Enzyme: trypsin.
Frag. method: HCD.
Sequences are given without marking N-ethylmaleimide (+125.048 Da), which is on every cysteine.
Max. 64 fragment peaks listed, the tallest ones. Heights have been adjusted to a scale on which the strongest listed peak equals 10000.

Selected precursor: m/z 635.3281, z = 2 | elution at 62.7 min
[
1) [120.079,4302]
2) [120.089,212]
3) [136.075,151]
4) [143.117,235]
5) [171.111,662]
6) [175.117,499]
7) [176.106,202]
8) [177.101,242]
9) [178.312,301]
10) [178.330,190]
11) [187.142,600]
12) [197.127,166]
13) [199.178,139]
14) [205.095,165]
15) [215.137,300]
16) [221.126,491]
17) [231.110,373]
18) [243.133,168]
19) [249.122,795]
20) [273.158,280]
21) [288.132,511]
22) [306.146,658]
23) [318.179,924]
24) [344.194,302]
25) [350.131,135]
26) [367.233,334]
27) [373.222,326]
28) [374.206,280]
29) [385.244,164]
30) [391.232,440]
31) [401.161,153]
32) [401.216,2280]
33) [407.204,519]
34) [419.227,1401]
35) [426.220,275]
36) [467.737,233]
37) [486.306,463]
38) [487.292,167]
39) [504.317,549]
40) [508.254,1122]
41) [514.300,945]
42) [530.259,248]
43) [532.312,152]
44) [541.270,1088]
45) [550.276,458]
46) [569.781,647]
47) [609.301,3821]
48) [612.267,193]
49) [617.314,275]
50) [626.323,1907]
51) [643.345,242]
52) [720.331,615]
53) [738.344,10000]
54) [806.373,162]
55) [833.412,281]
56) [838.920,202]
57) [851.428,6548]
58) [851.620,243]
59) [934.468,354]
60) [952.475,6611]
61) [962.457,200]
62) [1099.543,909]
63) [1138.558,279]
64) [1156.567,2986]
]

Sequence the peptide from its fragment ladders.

Converting the precursor at m/z 635.3281 (2+) to neutral mass gives 1268.642 Da.

y series, C-terminal end first, starting from the mass of water plus a proton (19.018):
y1 175.117: +156.099 = R
y3 407.204: +232.087 = a gap (could be M + T, in either order)
y4 508.254: +101.050 = T
y5 609.301: +101.047 = T
y6 738.344: +129.043 = E
y7 851.428: +113.084 = L/I
y8 952.475: +101.047 = T
y9 1099.543: +147.068 = F
y10 1156.567: +57.024 = G
Difference between MH+ and the last y ion: 113.08 = L/I

b ions in order from the N-terminus, measured from a proton (1.007):
b2 171.111: +170.104 = a gap (could be A + V, or G + L/I, in either order)
b3 318.179: +147.068 = F
b4 419.227: +101.048 = T
b5 532.312: +113.085 = L/I

That gives LGFTLETT[gap 232.087]R; these steps do not settle the rest. Any L could be I.

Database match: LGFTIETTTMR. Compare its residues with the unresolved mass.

Gap 232.087 -> TM (232.088)
Total: 1268.643 Da calculated, 1268.642 Da from the precursor.

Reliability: 0.99
What each peak is: [(175.117, "y_1"), (407.204, "y_3"), (508.254, "y_4"), (609.301, "y_5"), (738.344, "y_6"), (851.428, "y_7"), (426.220, "y_7^2+"), (952.475, "y_8"), (1099.543, "y_9"), (550.276, "y_9^2+"), (1156.567, "y_10"), (171.111, "b_2"), (318.179, "b_3"), (419.227, "b_4"), (532.312, "b_5"), (720.331, "y_6-H2O"), (833.412, "y_7-H2O"), (934.468, "y_8-H2O"), (467.737, "y_8-H2O^2+"), (541.270, "y_9-H2O^2+"), (1138.558, "y_10-H2O"), (569.781, "y_10-H2O^2+"), (401.216, "b_4-H2O"), (514.300, "b_5-H2O"), (643.345, "b_6-H2O"), (143.117, "a_2"), (391.232, "a_4"), (504.317, "a_5"), (626.323, "parent-H2O^2+"), (177.101, "internal-GF-CO"), (187.142, "internal-TI-CO"), (197.127, "internal-TI-H2O"), (205.095, "internal-GF"), (215.137, "internal-TI"), (221.126, "internal-FT-CO"), (231.110, "internal-FT-H2O"), (243.133, "internal-IE"), (249.122, "internal-FT"), (288.132, "internal-GFT-H2O"), (306.146, "internal-GFT"), (120.079, "imm(F)")]